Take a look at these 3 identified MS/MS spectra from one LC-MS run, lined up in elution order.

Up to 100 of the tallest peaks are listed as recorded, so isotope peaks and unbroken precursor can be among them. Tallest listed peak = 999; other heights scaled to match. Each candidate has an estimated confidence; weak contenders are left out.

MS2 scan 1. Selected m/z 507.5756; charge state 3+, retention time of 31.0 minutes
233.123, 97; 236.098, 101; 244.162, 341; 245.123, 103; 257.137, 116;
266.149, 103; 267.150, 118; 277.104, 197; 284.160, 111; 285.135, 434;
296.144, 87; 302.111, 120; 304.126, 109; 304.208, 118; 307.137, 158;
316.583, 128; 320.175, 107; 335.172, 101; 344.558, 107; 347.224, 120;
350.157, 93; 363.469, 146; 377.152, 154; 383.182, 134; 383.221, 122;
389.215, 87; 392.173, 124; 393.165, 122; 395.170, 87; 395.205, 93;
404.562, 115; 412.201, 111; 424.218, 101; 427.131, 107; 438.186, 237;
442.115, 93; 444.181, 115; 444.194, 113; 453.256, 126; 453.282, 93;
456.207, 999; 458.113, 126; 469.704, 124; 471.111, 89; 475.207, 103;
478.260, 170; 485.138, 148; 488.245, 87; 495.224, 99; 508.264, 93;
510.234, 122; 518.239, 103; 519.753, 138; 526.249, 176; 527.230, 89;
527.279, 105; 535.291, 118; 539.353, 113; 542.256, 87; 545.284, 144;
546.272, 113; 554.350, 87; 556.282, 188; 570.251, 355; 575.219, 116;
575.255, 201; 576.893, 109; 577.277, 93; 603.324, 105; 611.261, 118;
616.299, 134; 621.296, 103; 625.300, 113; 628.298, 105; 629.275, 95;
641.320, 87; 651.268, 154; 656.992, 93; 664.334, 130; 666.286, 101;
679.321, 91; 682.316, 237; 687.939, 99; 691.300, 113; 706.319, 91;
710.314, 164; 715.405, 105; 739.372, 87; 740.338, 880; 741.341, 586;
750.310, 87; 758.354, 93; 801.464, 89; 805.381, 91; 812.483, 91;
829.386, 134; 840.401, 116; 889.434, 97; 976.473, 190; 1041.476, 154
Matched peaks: 740.338 b7, 741.341 b7 13C, 285.135 b2, 244.162 y2, 682.316 y6, 478.260 y4, 535.291 y5, 257.137 a2, 625.300 b6, 889.434 y9-CH4SO, 389.215 y3-H2O
Putative peptide: FHPVSGDVM[Oxidation]GAYPK
Estimated confidence: 98%
Modifications: oxidation on M9 | Backbone bonds with an ion: 7 of 13 | Neutral mass: 1519.705 Da

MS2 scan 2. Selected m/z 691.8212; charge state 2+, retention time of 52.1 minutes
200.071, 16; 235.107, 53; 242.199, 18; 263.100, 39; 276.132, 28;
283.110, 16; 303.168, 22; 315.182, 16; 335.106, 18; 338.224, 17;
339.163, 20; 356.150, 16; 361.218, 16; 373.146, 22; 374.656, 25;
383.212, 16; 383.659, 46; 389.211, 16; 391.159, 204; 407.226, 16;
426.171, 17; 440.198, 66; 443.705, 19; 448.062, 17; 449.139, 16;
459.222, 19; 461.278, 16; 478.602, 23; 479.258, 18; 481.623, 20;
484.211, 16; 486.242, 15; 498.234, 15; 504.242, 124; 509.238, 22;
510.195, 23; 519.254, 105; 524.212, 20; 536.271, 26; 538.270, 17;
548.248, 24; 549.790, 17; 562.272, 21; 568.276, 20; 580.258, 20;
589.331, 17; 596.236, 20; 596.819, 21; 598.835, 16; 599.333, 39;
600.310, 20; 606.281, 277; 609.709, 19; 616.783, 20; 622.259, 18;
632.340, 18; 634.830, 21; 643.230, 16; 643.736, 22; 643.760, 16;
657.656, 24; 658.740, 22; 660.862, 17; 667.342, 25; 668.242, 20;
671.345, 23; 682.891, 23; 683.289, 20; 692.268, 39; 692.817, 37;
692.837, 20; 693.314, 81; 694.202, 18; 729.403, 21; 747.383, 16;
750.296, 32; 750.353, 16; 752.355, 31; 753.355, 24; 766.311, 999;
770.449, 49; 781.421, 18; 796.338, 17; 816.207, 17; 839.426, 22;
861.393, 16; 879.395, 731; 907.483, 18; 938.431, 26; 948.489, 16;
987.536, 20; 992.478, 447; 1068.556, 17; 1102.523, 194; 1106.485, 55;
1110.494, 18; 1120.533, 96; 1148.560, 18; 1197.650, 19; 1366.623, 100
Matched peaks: 766.311 y6, 879.395 y7, 992.478 y8, 606.281 y5, 391.159 b3, 1102.523 y9-H2O, 504.242 b4, 519.254 y4, 1120.533 y9, 440.198 y7++, 235.107 a2, 383.659 y6++, 263.100 b2, 276.132 internal-FQ, 374.656 y6-H2O++, 373.146 b3-H2O
Putative peptide: DFQLLC[Carbamidomethyl]SQESR
Estimated confidence: 99%
Modifications: carbamidomethylation on C6 | Backbone bonds with an ion: 6 of 10 | Neutral mass: 1381.628 Da

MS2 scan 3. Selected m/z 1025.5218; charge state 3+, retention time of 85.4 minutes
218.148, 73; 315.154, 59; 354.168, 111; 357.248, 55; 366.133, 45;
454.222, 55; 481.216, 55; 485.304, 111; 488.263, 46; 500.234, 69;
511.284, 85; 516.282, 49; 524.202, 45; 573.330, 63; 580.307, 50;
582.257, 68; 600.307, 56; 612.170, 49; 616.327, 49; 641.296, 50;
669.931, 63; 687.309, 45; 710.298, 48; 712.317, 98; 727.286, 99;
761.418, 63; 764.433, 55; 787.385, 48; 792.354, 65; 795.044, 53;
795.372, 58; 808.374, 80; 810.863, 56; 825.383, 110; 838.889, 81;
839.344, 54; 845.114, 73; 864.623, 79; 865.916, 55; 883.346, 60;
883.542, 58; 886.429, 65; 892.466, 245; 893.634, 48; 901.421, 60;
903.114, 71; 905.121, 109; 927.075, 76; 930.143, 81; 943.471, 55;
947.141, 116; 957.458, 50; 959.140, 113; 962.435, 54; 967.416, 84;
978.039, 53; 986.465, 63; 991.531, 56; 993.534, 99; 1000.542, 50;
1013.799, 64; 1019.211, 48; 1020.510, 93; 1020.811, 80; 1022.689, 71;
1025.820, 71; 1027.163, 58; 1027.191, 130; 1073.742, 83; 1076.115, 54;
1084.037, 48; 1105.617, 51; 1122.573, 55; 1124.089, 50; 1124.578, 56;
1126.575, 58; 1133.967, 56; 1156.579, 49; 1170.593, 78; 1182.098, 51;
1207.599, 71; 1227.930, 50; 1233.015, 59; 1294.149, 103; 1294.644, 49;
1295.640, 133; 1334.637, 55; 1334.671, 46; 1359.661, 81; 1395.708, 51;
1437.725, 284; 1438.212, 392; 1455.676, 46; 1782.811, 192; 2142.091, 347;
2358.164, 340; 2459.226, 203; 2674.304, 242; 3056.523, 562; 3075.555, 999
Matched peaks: 2142.091 y19, 2358.164 y21, 1437.725 y26++, 892.466 y7, 2674.304 y24, 2459.226 y22, 1782.811 b17-H2O, 1295.640 b24++, 485.304 y4, 1294.149 y23++, 1359.661 b25++, 1170.593 y21-H2O++, 761.418 y6, 991.531 y8, 357.248 y3, 641.296 b12++, 957.458 b18++, 616.327 b6, 1294.644 y23++ 13C, 488.263 b5
Putative peptide: TVSLSQTDTPNHPTFSSIGIVMFEQPLK
Estimated confidence: 90%
Modifications: none | Backbone bonds with an ion: 13 of 27 | Neutral mass: 3073.544 Da

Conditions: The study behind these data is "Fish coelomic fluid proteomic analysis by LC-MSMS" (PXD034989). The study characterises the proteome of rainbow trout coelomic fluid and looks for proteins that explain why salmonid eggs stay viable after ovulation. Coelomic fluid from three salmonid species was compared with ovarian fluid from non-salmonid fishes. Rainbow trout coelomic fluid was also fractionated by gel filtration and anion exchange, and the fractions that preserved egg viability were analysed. Proteolytic enzyme: trypsin. Data acquired on timsTOF Pro.